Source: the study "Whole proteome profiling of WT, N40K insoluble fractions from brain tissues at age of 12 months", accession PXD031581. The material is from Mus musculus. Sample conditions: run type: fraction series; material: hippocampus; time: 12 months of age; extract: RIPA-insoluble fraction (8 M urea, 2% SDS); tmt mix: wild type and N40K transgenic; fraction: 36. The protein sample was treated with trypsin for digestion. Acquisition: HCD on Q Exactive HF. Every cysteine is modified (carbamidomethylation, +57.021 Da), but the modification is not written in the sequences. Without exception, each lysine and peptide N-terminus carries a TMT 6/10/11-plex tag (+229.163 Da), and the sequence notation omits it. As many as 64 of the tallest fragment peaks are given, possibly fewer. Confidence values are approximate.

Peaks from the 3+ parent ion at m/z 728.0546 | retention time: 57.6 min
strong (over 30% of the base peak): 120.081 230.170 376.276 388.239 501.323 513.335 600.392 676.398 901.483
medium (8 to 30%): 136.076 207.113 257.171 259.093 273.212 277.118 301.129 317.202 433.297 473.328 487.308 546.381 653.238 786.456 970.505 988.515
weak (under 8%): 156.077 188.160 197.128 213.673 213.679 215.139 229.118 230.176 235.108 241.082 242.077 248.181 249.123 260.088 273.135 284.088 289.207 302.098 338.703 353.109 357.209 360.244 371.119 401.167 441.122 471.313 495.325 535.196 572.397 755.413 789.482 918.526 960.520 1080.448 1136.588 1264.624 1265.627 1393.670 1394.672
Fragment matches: y1 at 376.276 | y2 at 513.335 | y2++ at 257.171 | y3 at 676.398 | y3++ at 338.703 | y4 at 789.482 | y5 at 918.526 | b1 at 317.202 | b2 at 388.239 | b3 at 501.323 | b4 at 600.392 | b6 at 786.456 | b7 at 901.483 | b8 at 988.515 | b10 at 1264.624 | b11 at 1393.670 | y2-H2O at 495.325 | b8-H2O at 970.505 | a1 at 289.207 | a2 at 360.244 | a3 at 473.328 | a4 at 572.397 | a8 at 960.520 | SF-CO internal at 207.113 | VE internal at 229.118 | SF internal at 235.108 | EE-H2O internal at 241.082 | GDS-H2O internal at 242.077 | FE-CO internal at 249.123 | EE internal at 259.093 | GDS internal at 260.088 | YH-CO internal at 273.135 | FE internal at 277.118 | EGD-H2O internal at 284.088 | YH internal at 301.129 | EGD internal at 302.098 | VEGD internal at 401.167 | F immonium at 120.081 | Y immonium at 136.076 | tag ion at 230.170 | b10 13C at 1265.627 | b11 13C at 1394.672
Top hit: SAIVEGDSFEEIYHK
Confidence: high
Alternative assignments: none in contention
Molecular formula: C93[13C]8H154N20[15N]2O31
Theoretical neutral mass: 2181.1359 Da
Intensity explained: 86%
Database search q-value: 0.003
Protein: Disks large homolog 4 (Dlg4, Q62108)
Location: 689-703